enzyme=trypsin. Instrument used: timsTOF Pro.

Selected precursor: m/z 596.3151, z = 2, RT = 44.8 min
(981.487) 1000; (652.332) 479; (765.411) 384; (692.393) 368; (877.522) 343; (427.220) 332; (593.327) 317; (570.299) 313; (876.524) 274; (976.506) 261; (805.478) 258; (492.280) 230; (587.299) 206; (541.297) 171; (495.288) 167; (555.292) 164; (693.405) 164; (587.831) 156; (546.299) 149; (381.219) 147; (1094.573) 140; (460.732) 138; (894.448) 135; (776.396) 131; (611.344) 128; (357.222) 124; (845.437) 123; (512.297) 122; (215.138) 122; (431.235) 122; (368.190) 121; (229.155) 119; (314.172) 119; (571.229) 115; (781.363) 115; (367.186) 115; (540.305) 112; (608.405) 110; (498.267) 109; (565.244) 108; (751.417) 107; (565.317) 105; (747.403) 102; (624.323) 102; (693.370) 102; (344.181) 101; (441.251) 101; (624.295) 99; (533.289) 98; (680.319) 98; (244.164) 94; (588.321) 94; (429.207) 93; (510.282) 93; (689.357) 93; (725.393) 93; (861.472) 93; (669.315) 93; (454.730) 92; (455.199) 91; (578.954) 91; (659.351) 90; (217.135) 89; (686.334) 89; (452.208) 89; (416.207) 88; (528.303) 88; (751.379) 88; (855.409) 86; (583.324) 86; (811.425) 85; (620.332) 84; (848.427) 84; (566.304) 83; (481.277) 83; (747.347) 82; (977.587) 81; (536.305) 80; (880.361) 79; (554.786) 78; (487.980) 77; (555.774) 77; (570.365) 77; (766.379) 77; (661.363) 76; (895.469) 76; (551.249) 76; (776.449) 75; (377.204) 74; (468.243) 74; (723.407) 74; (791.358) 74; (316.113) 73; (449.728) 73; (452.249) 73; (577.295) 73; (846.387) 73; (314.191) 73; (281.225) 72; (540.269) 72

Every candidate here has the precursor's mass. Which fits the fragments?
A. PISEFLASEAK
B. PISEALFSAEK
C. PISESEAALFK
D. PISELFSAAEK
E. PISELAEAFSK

Answer E: PISELAEAFSK. Matches among the b and y ions: 6 for A, 7 for B, 5 for C, 8 for D and 11 for E.

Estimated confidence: confident
Peaks accounted for: 314.172 -> internal ELA | 381.219 -> y_3 | 427.220 -> b_4 | 452.249 -> y_4 | 540.305 -> b_5 | 593.327 -> b_6-H2O | 611.344 -> b_6 | 652.332 -> y_6 | 747.403 -> y_7-H2O | 765.411 -> y_7 | 811.425 -> b_8 | 894.448 -> y_8 | 981.487 -> y_9 | 1094.573 -> y_10